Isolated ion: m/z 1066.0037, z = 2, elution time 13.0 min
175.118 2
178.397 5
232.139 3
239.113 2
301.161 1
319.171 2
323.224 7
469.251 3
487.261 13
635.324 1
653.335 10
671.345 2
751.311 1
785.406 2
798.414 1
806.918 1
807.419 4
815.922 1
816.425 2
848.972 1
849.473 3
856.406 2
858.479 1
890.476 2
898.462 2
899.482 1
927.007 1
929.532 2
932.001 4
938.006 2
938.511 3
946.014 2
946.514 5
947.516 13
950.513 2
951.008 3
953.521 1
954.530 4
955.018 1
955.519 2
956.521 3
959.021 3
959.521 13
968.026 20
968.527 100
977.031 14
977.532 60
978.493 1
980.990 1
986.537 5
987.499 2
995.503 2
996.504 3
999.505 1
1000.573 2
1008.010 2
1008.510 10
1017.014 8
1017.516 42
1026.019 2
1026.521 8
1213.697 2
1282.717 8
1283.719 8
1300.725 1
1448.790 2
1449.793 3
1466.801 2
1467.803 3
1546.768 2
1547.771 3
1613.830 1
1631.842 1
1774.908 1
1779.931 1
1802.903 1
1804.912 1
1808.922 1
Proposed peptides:
  [TMTpro]-THTTALAGRS[Phospho]PS[Phospho]PASGR - high, 90%
Chemical formula: C76[13C]7H142N26[15N]2O33P2 | Calculated monoisotopic mass: 2129.9945 Da | Precursor error: -0.8 ppm | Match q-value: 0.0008 | Protein match: Serine/arginine repetitive matrix protein 2 (SRRM2, Q9UQ35) | Residues: 286-302 | Precursor neutral mass: 2129.993 Da
Assigned peaks: {"y1": 175.118, "y2": 232.139, "y3-H2O": 301.161, "y3": 319.171, "y5-H2O": 469.251, "y5": 487.261, "y7-H3PO4": 653.335, "y7": 751.311, "b6": 929.532, "b7": 1000.573, "precursor-H3PO4^2+": 1017.014, "b9": 1213.697, "b10-H3PO4": 1282.717, "b10-H3PO4 M+1": 1283.719, "b12-H3PO4": 1546.768, "b12-H3PO4 M+1": 1547.771}

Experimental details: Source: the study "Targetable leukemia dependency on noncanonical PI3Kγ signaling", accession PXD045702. The material is from Homo sapiens. The study examines the dependency of acute leukemia cells on noncanonical PI3Kγ signaling, including PAK1 as a substrate, and the effects of the PI3Kγ inhibitor eganelisib. These runs are two injections of one TMTpro-18plex multiplexed phosphopeptide-enriched sample, so the conditions are mixed within each run. Sample details: extract: phosphopeptide enrichment (Fe-NTA). For digestion, trypsin was used. Fragmentation by HCD; spectra measured on Orbitrap Fusion Lumos.